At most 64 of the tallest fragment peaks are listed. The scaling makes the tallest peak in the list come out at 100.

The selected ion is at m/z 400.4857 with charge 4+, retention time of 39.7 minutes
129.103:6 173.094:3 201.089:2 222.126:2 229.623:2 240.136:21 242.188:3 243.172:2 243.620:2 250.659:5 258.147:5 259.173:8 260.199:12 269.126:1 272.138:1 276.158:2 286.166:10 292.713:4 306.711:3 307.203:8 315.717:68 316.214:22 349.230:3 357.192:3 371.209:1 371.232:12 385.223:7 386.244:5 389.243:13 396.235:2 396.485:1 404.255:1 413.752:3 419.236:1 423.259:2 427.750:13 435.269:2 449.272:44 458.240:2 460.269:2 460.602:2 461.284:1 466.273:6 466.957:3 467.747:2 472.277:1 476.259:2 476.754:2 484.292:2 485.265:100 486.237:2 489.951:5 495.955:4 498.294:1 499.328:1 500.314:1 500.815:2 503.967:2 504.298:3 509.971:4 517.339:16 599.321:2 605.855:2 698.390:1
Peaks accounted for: y2 +KL = 260.199, y3 +E = 389.243, y4 +K = 517.339, y4++ = 259.173, y5++ +I = 315.717, y8++ +VRD = 500.815, y11+++ +REI = 466.957, y12+++ +E = 509.971, b2 +AE = 201.089, b3 +R = 357.192, b4 +E = 486.237, b4++ = 243.620, b5 +I = 599.321, b6 +V = 698.390, b7++ +R = 427.750, b8++ +D = 485.265, b10++ +IK = 605.855, b12+++ +EK = 489.951, y2-H2O = 242.188, y2-NH3 = 243.172, y3-H2O = 371.232, y4-H2O = 499.328, y4-NH3 = 500.314, y4-NH3++ = 250.659, y5-H2O++ = 306.711, y5-NH3++ = 307.203, b7-NH3++ = 419.236, b8-H2O++ = 476.259, b8-NH3++ = 476.754, a2 = 173.094, a4 = 458.240, p-NH3++++ = 396.235, internal-KE-H2O = 240.136, internal-KE = 258.147, internal-RD = 272.138, internal-VRD = 371.209, internal-RDI = 385.223, internal-KEK = 386.244, internal-IVRD = 484.292, p-NH3++++ M+1 = 396.485
Top candidate: AEREIVRDIKEKL
Assignment confidence: near certain, 99%
Mods: none; Chemical formula: C69H123N21O22; Backbone bonds with an ion: 12 of 12; Order not fixed by the main ion series: none

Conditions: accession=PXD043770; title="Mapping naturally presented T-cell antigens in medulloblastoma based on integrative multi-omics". The sample was prepared from Homo sapiens. Undigested sample; no protease applied. The fragmentation method was HCD, and the measurements were made on Orbitrap Fusion Lumos.